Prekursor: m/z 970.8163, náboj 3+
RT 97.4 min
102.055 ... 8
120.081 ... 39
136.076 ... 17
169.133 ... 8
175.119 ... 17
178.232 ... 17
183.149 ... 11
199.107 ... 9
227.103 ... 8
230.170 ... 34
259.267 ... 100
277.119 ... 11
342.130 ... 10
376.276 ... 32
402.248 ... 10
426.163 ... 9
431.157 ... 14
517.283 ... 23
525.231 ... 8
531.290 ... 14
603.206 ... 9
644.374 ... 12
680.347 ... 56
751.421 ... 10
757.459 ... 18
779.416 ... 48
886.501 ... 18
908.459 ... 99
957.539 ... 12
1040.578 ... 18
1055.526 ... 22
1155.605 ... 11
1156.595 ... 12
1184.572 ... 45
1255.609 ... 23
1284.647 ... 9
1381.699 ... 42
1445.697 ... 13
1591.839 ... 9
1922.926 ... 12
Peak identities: 908.459 = b(6); 680.347 = b(4); 779.416 = b(5); 1184.572 = b(8); 1381.699 = y(12)-CH4SO; 120.081 = imm F; 230.170 = tag ion; 517.283 = b(3); 1255.609 = b(9); 1055.526 = b(7); 886.501 = y(7); 757.459 = y(6); 1040.578 = y(9)-CH4SO; 175.119 = y(1); 136.076 = imm Y; 531.290 = y(4); 1445.697 = y(12); 644.374 = y(5); 957.539 = y(8); 277.119 = internal EF; 1155.605 = y(10)-CH4SO; 402.248 = y(3); 751.421 = a(5); 342.130 = internal PED; 1284.647 = y(11)-CH4SO; 1591.839 = y(14)-CH4SO; 199.107 = internal PE-CO; 227.103 = internal PE; 102.055 = imm E
Sequences that fit:
- [TMT6plex]-TGEYVEFEAPLPEDM[Oxidation]AELIENLR - confident
Formula: C126[13C]4H201N28[15N]O44S
Precursor error: +2.2 ppm
Cleavages seen: 15 of 22
Precursor neutral mass: 2909.427 Da
Stretches of unproven order: T1-E3, P10-L11, P12-M15, N21-L22

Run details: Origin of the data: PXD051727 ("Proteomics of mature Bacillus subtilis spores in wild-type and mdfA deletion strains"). organism=Bacillus subtilis PY79. Digestion enzyme: trypsin. The experiment used Orbitrap Fusion as its mass spectrometer.